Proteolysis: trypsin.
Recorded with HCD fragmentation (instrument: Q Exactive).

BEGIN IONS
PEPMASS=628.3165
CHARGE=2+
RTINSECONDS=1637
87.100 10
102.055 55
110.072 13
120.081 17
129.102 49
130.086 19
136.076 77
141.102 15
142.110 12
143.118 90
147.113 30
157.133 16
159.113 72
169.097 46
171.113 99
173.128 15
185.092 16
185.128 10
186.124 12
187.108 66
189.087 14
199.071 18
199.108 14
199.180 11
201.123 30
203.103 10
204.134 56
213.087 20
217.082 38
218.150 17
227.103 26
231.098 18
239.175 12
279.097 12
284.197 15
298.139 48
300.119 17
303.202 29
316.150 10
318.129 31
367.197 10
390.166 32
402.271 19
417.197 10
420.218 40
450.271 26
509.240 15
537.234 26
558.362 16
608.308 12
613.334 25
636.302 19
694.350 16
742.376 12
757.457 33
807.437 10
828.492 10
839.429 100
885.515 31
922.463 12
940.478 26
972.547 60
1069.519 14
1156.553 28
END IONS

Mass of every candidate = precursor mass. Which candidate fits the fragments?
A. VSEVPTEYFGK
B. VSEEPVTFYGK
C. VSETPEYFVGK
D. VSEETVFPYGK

Option C: VSETPEYFVGK. Matches (b and y ions) = 8 for A, 9 for B, 14 for C and 8 for D.

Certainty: secure
Peak identities:
  102.06 imm E
  120.08 imm F
  129.10 y1-H2O
  130.09 y1-NH3
  136.08 imm Y
  147.11 y1
  159.11 a2
  169.10 b2-H2O
  171.11 int TP-CO
  186.12 y2-H2O
  187.11 b2
  189.09 int SE-CO
  199.07 int SE-H2O
  199.11 int TP
  203.10 int ET-CO
  204.13 y2
  213.09 int ET-H2O
  217.08 int SE
  227.10 int PE
  231.10 int ET
  298.14 b3-H2O
  300.12 int SET-H2O
  303.20 y3
  316.15 b3
  318.13 int SET
  390.17 int PEY
  417.20 b4
  420.22 y7 2+
  450.27 y4
  537.23 int PEYF
  613.33 y5
  636.30 int PEYFV
  742.38 y6
  839.43 y7
  922.46 y8-H2O
  940.48 y8
  1069.52 y9
  1156.55 y10